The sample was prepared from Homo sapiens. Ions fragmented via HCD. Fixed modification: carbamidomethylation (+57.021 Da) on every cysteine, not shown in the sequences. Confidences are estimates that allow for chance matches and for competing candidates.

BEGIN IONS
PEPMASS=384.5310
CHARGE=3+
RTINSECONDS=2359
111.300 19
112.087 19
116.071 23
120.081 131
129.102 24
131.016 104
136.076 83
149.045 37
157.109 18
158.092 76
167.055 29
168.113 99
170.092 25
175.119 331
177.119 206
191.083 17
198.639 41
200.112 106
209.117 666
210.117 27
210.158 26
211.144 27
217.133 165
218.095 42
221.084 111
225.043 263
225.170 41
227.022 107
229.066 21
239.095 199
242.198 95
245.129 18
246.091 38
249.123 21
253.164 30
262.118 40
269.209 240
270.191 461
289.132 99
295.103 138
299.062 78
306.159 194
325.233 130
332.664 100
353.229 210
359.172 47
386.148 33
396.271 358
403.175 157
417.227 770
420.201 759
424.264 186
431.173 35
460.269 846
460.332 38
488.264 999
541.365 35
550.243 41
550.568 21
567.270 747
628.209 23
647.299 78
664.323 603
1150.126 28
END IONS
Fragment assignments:
| m/z | ion |
|---|---|
| 175.12 | y1 |
| 306.16 | y2 |
| 420.20 | y3 |
| 567.27 | y4 |
| 664.32 | y5 |
| 332.66 | y5++ |
| 270.19 | b2 |
| 417.23 | b3 |
| 209.12 | b3++ |
| 488.26 | b4 |
| 157.11 | y1-H2O |
| 158.09 | y1-NH3 |
| 289.13 | y2-NH3 |
| 403.18 | y3-NH3 |
| 550.24 | y4-NH3 |
| 647.30 | y5-NH3 |
| 253.16 | b2-NH3 |
| 353.23 | b3-CH4SO |
| 200.11 | b3-H2O++ |
| 424.26 | b4-CH4SO |
| 242.20 | a2 |
| 460.27 | a4 |
| 217.13 | int(PF-CO) |
| 218.10 | int(NM-CO) |
| 245.13 | int(PF) |
| 246.09 | int(NM) |
| 262.12 | int(FN) |
| 359.17 | int(PFN) |
| 112.09 | imm. R-NH3 |
| 120.08 | imm. F |
First choice: RLM(ox)APFNMR
Conf.: secure
Alternative assignments: none
Modifications: oxidation on M3 | Chemical formula: C49H82N16O12S2 | Error: -2.4 ppm | Bonds covered: 7 of 8 | Residues the ladder does not order: R1-L2